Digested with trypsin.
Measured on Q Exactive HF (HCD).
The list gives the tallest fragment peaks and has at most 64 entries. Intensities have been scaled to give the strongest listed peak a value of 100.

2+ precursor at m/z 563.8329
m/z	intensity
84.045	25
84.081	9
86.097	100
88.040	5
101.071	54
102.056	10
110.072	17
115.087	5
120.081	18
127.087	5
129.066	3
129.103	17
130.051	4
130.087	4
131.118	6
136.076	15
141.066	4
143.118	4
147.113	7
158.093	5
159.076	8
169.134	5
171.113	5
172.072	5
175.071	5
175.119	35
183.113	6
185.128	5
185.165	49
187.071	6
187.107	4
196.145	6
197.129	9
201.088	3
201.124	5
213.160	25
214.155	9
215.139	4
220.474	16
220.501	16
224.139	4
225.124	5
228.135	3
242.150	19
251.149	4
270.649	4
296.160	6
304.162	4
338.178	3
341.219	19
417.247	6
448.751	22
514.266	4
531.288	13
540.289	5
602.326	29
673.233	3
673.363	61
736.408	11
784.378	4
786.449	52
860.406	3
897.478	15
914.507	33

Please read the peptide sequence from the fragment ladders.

The precursor appears at m/z 563.8329 with charge 2+; its neutral mass is 1125.651 Da.

y series, read from the C-terminus, beginning at water plus a proton (19.018):
y1 175.119: +156.101 = R
y2 304.162: +129.043 = E
y3 417.247: +113.085 = L/I
y4 531.288: +114.041 = N
y5 602.326: +71.038 = A
y6 673.363: +71.037 = A
y7 786.449: +113.086 = L/I
y8 914.507: +128.058 = Q
MH+ minus the last y ion: 212.15 = a gap that may be L/I + V (this step gives no order)

Here is the b series, read from the N-terminus and starting from a proton (1.007):
b2 213.160: +212.153 = a gap that may be L/I + V (this step gives no order)
b3 341.219: +128.059 = Q

These singly charged ions give only part of the sequence: [gap 212.153]QLAANLER. Read L as L or I.

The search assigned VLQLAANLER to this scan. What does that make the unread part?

The gap of 212.153 is VL, calculated 212.152.
Peptide mass: 1125.651 Da (calculated).

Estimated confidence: confident, 99%
Interpreted peaks:
- 175.119: y1
- 304.162: y2
- 417.247: y3
- 531.288: y4
- 602.326: y5
- 673.363: y6
- 786.449: y7
- 914.507: y8
- 213.160: b2
- 341.219: b3
- 158.093: y1-NH3
- 514.266: y4-NH3
- 897.478: y8-NH3
- 448.751: y8-H2O 2+
- 185.165: a2
- 185.128: internal-LA
- 214.155: internal-LQ-CO
- 228.135: internal-NL
- 242.150: internal-LQ
- 84.045: immonium E-H2O
- 86.097: immonium L/I
- 101.071: immonium Q
- 102.056: immonium E